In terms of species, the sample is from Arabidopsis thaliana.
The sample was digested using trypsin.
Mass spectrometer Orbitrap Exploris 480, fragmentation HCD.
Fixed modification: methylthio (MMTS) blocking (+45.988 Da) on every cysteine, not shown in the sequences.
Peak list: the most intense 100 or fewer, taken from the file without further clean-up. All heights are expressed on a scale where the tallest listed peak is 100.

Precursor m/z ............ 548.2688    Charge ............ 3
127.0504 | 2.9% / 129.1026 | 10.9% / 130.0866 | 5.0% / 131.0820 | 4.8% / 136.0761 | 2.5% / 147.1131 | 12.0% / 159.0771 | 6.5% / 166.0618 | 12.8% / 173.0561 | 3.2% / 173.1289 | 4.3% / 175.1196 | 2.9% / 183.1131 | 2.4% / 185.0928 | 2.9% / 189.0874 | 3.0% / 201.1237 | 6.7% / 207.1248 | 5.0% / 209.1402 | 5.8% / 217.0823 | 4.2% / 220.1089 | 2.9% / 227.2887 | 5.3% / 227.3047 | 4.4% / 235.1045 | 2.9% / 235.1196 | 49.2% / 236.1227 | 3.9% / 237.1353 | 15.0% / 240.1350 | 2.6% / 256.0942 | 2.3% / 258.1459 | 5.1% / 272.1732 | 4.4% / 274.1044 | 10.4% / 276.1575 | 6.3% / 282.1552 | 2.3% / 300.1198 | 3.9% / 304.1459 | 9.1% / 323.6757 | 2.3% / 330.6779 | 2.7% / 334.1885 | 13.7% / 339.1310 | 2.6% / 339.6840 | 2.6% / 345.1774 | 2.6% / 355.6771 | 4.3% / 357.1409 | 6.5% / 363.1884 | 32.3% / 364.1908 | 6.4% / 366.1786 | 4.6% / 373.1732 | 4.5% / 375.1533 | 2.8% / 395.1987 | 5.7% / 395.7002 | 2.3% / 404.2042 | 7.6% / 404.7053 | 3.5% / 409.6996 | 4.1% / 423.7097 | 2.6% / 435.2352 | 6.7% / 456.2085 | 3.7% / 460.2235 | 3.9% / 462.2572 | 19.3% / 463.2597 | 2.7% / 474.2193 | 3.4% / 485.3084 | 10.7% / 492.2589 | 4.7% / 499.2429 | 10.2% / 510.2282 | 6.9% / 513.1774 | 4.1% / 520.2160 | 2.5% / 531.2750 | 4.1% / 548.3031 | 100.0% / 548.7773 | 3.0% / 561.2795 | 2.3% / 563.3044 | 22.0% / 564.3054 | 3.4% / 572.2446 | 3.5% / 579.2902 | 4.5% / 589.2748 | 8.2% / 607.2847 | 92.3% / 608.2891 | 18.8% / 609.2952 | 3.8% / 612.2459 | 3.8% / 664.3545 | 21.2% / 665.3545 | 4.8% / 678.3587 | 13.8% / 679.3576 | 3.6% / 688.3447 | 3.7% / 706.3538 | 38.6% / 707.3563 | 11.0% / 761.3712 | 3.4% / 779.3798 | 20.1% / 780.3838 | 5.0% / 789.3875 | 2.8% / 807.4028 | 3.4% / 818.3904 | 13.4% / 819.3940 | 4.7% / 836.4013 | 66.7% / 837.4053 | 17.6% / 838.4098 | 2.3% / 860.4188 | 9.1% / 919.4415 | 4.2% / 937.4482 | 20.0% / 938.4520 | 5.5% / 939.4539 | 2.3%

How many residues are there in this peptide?
Number of residues: 16.

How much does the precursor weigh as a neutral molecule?
From (m/z − 1.00728) × 3 we get 1641.785 Da.

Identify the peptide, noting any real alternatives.
PHVTGDVTGDTTVSEK (prob. 99%)

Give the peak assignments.
129.1026 y1-18, 130.0866 y1-17, 131.0820 int TG-28, 147.1131 y1, 159.0771 int TG, 173.0561 int GD, 173.1289 int VT-28, 183.1131 int VT-18, 189.0874 int DT-28, 201.1237 int VT, 207.1248 a2, 209.1402 int HV-28, 217.0823 int DT, 235.1196 b2, 236.1227 b2 isotope, 237.1353 int HV, 256.0942 int TGD-18, 258.1459 y2-18, 274.1044 int TGD, 276.1575 y2, 282.1552 y5(2+), 304.1459 b6(2+), 323.6757 y6-18(2+), 334.1885 b3, 345.1774 y3-18, 363.1884 y3, 364.1908 y3 isotope, 373.1732 int VTGD, 375.1533 int TGDT, 395.1987 b8-18(2+), 395.7002 b8-18(2+) isotope, 404.2042 b8(2+), 404.7053 b8(2+) isotope, 409.6996 y8-18(2+), 423.7097 b9-18(2+), 435.2352 b4, 460.2235 y9-18(2+), 462.2572 y4, 463.2597 y4 isotope, 492.2589 b5, 563.3044 y5, 564.3054 y5 isotope, 579.2902 a6, 589.2748 b6-18, 607.2847 b6, 608.2891 b6 isotope, 609.2952 b6 2nd isotope, 664.3545 y6, 665.3545 y6 isotope, 678.3587 a7, 679.3576 a7 isotope, 688.3447 b7-18, 706.3538 b7, 707.3563 b7 isotope, 761.3712 y7-18, 779.3798 y7, 780.3838 y7 isotope, 789.3875 b8-18, 807.4028 b8, 818.3904 y8-18, 819.3940 y8-18 isotope, 836.4013 y8, 837.4053 y8 isotope, 838.4098 y8 2nd isotope, 919.4415 y9-18, 937.4482 y9, 938.4520 y9 isotope, 939.4539 y9 2nd isotope

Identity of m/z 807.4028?
m/z 807.4028, ion b8, the first 8 residues (PHVTGDVT), charge 1+.